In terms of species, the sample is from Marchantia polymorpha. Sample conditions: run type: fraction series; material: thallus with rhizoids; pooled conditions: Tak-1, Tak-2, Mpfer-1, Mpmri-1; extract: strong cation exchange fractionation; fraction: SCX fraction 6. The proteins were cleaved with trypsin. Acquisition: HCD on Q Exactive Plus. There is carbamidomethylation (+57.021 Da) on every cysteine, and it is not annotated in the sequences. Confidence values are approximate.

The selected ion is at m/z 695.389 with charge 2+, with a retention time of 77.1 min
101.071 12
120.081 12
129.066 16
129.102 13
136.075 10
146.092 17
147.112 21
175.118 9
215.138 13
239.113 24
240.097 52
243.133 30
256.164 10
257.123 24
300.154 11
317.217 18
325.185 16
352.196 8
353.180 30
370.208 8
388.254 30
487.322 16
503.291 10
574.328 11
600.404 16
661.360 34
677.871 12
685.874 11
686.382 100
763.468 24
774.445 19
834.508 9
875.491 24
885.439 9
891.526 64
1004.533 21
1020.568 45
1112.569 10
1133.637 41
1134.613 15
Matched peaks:
147.112,y1 +K
317.217,y3 +GI
388.254,y4 +A
487.322,y5 +V
600.404,y6 +L
763.468,y7 +Y
834.508,y8 +A
891.526,y9 +G
1020.568,y10 +E
257.123,b2 +QQ
370.208,b3 +L
129.102,y1-H2O
239.113,b2-H2O
240.097,b2-NH3
352.196,b3-H2O
353.180,b3-NH3
885.439,b8-H2O
1112.569,b11-H2O
101.071,a1
686.382,precursor-H2O++
129.066,GA internal
215.138,LE-CO internal
243.133,LE internal
300.154,LEG internal
136.075,imm(Y)
Possible sequences: {"QQLEGAYLVAGIK": "high"}
Modified residues: none
Bond coverage: 10 of 12
Further peaks fit a co-eluting peptide: AAIEETLSATLNR (2+, m/z 694.87): y1 175.118, b3 256.164, y4 503.291, y5 574.328, y6 661.360, y7 774.445, y8 875.491, y9 1004.533